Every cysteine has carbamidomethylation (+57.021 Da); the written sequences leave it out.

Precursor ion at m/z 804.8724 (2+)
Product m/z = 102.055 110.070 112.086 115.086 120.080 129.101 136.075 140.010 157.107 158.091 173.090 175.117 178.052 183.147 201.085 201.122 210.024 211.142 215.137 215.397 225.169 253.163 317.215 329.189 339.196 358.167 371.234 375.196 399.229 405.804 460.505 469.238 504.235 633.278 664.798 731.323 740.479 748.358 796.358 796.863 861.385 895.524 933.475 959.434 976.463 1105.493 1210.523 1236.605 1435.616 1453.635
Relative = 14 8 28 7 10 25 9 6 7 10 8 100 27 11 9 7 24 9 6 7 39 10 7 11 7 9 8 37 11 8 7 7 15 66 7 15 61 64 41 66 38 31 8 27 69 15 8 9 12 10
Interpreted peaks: 102.055 immonium E, 112.086 immonium R-NH3, 120.080 immonium F, 157.107 y1-H2O+, 158.091 y1-NH3+, 173.090 int EA-CO, 175.117 y1+, 201.085 int EA, 253.163 b2-NH3+, 358.167 y3-NH3+, 371.234 a3+, 375.196 y3+, 399.229 b3+, 469.238 b4-NH3+, 504.235 y4+, 633.278 y5+, 731.323 b6-NH3+, 748.358 b6+, 796.358 prec-NH3++, 796.863 prec-NH3++ iso1, 861.385 y7+, 959.434 b8-NH3+, 976.463 b8+, 1105.493 b9+, 1210.523 y10+, 1435.616 y12-NH3+
Putative IDs:
  RLESFDLDEEAER, almost certain, 99%
Monoisotopic mass: 1607.7427 Da | Precursor mass error: -7.8 ppm | Intensity explained: 67% | Backbone bonds with an ion: 6 of 12 | Protein: DNA-directed RNA polymerase subunit beta' (rpoC, Q8CJT1) | Residues: 264-276 | Protein's organism: Streptomyces coelicolor | Measured neutral mass: 1607.730 Da | Order taken from the database: R1-E3, S4-D6, L7-D8, A11-E12

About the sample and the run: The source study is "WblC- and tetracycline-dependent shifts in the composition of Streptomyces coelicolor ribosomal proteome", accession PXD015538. The sample comes from Streptomyces coelicolor A3(2). The proteins had been digested by trypsin. Instrument = Q Exactive; fragmentation = HCD.